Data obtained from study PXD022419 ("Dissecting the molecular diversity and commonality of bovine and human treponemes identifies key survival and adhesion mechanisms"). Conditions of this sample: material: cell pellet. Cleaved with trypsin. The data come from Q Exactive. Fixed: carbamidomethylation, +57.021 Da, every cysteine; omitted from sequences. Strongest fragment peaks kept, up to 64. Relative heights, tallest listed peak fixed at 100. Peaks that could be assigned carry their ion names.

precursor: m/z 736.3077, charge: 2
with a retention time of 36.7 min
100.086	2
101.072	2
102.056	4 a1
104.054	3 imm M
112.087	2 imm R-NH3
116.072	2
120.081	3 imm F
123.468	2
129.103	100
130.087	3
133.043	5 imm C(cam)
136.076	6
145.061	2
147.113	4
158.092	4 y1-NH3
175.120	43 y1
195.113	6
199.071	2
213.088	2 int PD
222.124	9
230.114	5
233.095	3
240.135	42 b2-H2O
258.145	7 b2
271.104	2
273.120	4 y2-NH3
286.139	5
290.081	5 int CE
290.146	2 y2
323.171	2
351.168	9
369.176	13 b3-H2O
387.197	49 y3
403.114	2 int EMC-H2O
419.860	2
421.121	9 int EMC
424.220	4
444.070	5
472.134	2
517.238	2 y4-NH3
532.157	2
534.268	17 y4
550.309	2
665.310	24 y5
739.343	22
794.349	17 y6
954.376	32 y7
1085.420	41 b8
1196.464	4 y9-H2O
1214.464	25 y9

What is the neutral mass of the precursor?
Using (m/z − 1.00728) × 2, the mass is 1470.601 Da.

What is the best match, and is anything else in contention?
EKEMCEMFPDR
Match confidence: 0.99
Close rivals: none close

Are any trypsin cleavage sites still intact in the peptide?
The number of missed sites is 1: after K2.

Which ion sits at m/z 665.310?
The ion y5 accounts for m/z 665.310: the last 5 residues (MFPDR), charge 1+.

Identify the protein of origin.
Solute-binding protein family 5 domain-containing protein (HMPREF9195_01701, A0AA87NNS8, Treponema medium), residues 348 to 358.